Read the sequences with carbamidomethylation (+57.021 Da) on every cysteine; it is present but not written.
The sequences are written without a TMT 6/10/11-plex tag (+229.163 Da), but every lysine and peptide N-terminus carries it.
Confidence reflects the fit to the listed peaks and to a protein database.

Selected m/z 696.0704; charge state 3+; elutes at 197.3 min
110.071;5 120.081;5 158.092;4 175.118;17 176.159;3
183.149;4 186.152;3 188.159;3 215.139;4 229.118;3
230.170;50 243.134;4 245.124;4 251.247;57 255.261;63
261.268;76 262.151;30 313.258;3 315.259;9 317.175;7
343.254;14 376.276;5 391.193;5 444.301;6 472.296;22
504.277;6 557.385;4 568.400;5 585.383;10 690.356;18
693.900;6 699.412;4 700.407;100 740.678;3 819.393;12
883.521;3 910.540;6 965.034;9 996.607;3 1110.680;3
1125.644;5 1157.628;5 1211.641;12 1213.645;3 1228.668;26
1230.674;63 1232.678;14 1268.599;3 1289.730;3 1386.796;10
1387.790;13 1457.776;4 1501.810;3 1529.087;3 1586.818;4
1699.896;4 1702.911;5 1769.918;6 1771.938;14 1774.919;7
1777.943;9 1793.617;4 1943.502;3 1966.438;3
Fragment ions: 175.118 is y1 +R; 262.151 is y2 +S; 391.193 is y3 +E; 504.277 is y4 +L; 690.356 is y5 +W; 819.393 is y6 +E; 1289.730 is y8 +LK; 1386.796 is y9 +P; 693.900 is y9 2+; 1501.810 is y10 +D; 343.254 is b1 +L; 472.296 is b2 +E; 585.383 is b3 +L; 700.407 is b4 +D; 910.540 is b6 +PL; 158.092 is y1-NH3; 245.124 is y2-NH3; 315.259 is a1; 444.301 is a2; 557.385 is a3; 568.400 is int. PLK; 883.521 is int. PLKEW; 996.607 is int. PLKEWL; 230.170 is whole tag; 1387.790 is y9 isotope
Best match: LELDPLKEWLESR, confident
PTMs: only the fixed ones
Monoisotopic mass: 2085.1876 Da
Precursor mass error: +0.9 ppm
Explained intensity: 44%
Backbone bonds with an ion: 12 of 12
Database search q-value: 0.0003
Protein's organism: Mytilus galloprovincialis
Neutral mass: 2085.189 Da
Stretches of unproven order: none

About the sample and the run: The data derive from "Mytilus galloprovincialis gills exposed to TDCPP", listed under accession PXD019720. Source organism: Mytilus galloprovincialis. Sample conditions: run type: fraction series; material: gills; mixed conditions: control, solvent control (acetone) and TDCPP 10 µg/L at 7 and 28 days; extract: high pH reversed-phase peptide fraction; fraction: fraction 5. Proteolysis was carried out with trypsin. The experiment used LTQ Orbitrap Elite as its mass spectrometer.